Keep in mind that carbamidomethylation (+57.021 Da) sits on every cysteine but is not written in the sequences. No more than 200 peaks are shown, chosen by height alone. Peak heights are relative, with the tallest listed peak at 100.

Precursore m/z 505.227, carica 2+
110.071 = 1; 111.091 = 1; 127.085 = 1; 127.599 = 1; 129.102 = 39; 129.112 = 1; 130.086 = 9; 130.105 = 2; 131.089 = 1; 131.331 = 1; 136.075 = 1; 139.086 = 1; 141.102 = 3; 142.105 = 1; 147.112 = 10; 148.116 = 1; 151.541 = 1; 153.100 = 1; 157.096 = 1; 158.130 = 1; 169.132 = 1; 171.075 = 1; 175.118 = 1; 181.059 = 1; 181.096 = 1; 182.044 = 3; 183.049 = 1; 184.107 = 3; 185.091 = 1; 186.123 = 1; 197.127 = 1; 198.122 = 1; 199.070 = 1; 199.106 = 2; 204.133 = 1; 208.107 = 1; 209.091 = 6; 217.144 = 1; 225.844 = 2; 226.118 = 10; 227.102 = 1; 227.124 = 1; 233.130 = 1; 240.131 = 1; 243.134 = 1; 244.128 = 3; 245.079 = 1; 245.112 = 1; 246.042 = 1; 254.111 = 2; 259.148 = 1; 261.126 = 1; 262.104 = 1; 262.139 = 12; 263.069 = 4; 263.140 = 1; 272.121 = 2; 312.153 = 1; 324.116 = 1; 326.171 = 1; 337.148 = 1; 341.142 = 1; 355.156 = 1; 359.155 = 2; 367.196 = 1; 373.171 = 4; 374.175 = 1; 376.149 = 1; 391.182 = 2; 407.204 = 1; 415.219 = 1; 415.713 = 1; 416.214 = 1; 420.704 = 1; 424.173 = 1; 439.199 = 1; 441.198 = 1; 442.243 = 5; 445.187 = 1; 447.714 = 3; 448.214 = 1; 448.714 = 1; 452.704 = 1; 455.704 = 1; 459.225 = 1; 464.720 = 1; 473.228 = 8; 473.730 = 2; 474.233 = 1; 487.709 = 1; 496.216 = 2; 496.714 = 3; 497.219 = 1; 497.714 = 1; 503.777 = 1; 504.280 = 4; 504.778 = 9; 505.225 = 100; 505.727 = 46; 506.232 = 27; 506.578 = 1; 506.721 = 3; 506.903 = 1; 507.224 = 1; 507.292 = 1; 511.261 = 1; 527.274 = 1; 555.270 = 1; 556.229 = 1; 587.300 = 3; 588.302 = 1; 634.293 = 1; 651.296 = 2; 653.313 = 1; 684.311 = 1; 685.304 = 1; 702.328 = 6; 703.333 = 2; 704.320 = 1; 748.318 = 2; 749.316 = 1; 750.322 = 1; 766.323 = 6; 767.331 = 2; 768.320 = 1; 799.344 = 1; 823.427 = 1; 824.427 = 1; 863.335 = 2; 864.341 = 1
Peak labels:
m/z 147.112: y1 +K
m/z 262.139: y2 +D
m/z 391.182: y3 +E
m/z 651.296: y5 +M[+15.9949]L
m/z 766.323: y6 +D
m/z 447.714: y7++ +K
m/z 244.128: b2 +DK
m/z 359.155: b3 +D
m/z 748.318: b6 +M[+15.9949]LE
m/z 863.335: b7 +D
m/z 129.102: y1-H2O
m/z 130.086: y1-NH3
m/z 245.112: y2-NH3
m/z 373.171: y3-H2O
m/z 587.300: y5-CH4SO
m/z 702.328: y6-CH4SO
m/z 415.713: y7-CH4SO++
m/z 439.199: y7-NH3++
m/z 226.118: b2-H2O
m/z 227.102: b2-NH3
m/z 341.142: b3-H2O
m/z 799.344: b7-CH4SO
m/z 473.228: parent-CH4SO++
m/z 496.216: parent-H2O++
m/z 496.714: parent-NH3++
m/z 505.225: parent++
m/z 376.149: internal-DM[+15.9949]L
m/z 130.105: y1-H2O M+1
m/z 131.089: y1-NH3 M+1
m/z 148.116: y1 M+1
m/z 263.140: y2 M+1
m/z 374.175: y3-H2O M+1
m/z 416.214: y7-CH4SO++ M+1
m/z 448.214: y7++ M+1
m/z 448.714: y7++ M+2
m/z 473.730: parent-CH4SO++ M+1
m/z 474.233: parent-CH4SO++ M+2
m/z 497.219: parent-NH3++ M+1
m/z 505.727: parent++ M+1
m/z 506.232: parent++ M+2
m/z 588.302: y5-CH4SO M+1
m/z 703.333: y6-CH4SO M+1
m/z 749.316: b6 M+1
m/z 750.322: b6 M+2
m/z 767.331: y6 M+1
m/z 864.341: b7 M+1
Peptide call: DKDM[+15.9949]LEDK
Probability: 99%
Also possible: none found
Chemical formula: C40H68N10O18S
Monoisotopic mass: 1008.4434 Da
Source protein: Bromodomain-containing protein 7 (BRD7, Q9NPI1)
Protein positions: 298-305
Taxon: Homo sapiens
Precursor neutral mass: 1008.439 Da
Stretches of unproven order: M4-L5

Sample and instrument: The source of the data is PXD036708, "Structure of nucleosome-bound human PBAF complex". Species of origin: Homo sapiens. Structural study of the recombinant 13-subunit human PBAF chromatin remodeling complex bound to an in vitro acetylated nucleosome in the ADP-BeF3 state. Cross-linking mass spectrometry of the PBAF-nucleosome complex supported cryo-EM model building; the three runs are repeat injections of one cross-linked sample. For digestion, trypsin was used. Fragmentation by HCD; spectra measured on Q Exactive.